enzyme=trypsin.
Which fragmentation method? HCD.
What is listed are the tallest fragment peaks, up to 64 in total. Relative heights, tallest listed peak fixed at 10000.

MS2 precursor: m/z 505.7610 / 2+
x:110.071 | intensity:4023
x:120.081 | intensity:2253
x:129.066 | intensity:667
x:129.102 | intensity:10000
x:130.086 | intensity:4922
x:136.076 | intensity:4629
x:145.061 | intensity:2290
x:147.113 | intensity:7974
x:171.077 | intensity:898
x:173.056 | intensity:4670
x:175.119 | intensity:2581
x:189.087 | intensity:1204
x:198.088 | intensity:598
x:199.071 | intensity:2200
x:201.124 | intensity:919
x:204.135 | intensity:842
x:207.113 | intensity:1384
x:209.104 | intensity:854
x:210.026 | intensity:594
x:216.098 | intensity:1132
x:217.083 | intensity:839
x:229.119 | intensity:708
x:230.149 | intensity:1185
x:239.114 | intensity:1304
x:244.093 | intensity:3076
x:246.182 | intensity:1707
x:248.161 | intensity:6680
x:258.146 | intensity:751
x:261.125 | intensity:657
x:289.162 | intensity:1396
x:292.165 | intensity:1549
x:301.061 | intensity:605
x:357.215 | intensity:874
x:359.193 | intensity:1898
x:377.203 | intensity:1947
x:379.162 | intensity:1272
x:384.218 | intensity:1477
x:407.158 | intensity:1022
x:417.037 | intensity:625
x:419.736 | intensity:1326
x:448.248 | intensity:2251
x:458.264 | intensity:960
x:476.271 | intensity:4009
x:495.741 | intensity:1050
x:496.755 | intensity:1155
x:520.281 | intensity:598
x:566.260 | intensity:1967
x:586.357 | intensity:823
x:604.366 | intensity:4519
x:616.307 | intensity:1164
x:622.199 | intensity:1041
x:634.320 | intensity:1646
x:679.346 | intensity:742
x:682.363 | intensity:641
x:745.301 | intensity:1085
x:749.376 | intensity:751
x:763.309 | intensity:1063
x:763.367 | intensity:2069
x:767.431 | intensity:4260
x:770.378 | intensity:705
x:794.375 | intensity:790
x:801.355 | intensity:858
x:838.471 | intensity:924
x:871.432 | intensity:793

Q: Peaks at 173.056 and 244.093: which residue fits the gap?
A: The observed gap, 71.037, agrees with the residue mass of alanine (A), 71.037.

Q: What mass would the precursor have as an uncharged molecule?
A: Neutral mass = 2 × (m/z − 1.00728) = 1009.507 Da.

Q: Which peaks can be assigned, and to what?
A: 129.066 -> internal GA, 129.102 -> y1-H2O, 130.086 -> y1-NH3, 136.076 -> immonium Y, 145.061 -> a2, 147.113 -> y1, 173.056 -> b2, 201.124 -> internal VE-CO, 216.098 -> a3, 229.119 -> internal VE, 230.149 -> y2-H2O, 244.093 -> b3, 248.161 -> y2, 292.165 -> internal YK, 357.215 -> internal KVE, 359.193 -> y3-H2O, 377.203 -> y3, 379.162 -> a4, 384.218 -> y6++, 407.158 -> b4, 419.736 -> y7++, 448.248 -> y8++, 458.264 -> y4-H2O, 476.271 -> y4, 496.755 -> parent-H2O++, 520.281 -> internal YKVE, 586.357 -> y5-H2O, 604.366 -> y5, 616.307 -> b6-H2O, 634.320 -> b6, 763.367 -> b7, 767.431 -> y6, 838.471 -> y7

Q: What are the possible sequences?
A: N[Deamidated]GAYKVETK 0.99

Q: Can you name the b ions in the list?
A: b2, b3, b4, b6 and b7.

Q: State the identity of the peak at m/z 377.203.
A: The peak at m/z 377.203 belongs to y3, i.e. the last 3 residues (ETK), charge 1+.